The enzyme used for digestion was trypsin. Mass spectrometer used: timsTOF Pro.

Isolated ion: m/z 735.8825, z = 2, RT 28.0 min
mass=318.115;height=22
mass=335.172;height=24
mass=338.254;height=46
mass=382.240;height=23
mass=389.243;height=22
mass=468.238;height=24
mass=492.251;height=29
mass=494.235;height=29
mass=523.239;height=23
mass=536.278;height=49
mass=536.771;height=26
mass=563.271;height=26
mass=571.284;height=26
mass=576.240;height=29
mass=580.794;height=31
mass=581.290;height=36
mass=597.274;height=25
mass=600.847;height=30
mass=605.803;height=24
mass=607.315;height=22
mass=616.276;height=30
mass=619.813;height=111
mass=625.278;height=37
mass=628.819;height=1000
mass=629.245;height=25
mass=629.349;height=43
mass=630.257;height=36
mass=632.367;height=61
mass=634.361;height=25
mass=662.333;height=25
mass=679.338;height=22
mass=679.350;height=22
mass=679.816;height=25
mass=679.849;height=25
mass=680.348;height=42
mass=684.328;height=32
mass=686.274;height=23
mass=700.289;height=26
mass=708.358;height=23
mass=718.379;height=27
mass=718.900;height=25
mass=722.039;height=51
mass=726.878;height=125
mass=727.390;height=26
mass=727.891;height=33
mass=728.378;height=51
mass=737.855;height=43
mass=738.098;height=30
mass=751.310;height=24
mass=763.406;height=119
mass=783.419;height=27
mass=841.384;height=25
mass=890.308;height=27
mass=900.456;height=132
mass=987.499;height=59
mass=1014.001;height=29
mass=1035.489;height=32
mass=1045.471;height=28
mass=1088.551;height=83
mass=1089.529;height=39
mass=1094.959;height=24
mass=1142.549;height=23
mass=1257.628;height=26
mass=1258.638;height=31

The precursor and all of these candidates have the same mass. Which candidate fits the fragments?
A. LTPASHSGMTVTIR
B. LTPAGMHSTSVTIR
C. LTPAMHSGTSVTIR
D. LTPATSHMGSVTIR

Candidate D, LTPATSHMGSVTIR.

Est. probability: 0.99
Marked peaks: y3 at 389.24, y11-H2O++ at 571.28, y12-H2O++ at 619.81, y12++ at 628.82, y6 at 632.37, y13++ at 679.35, y13++ 13C at 679.85, y13++ 13C2 at 680.35, b7 at 708.36, precursor-H2O++ at 726.88, precursor-NH3++ at 727.39, precursor-NH3++ 13C at 727.89, y7 at 763.41, y8 at 900.46, y9 at 987.50, y10 at 1088.55, y11-NH3 at 1142.55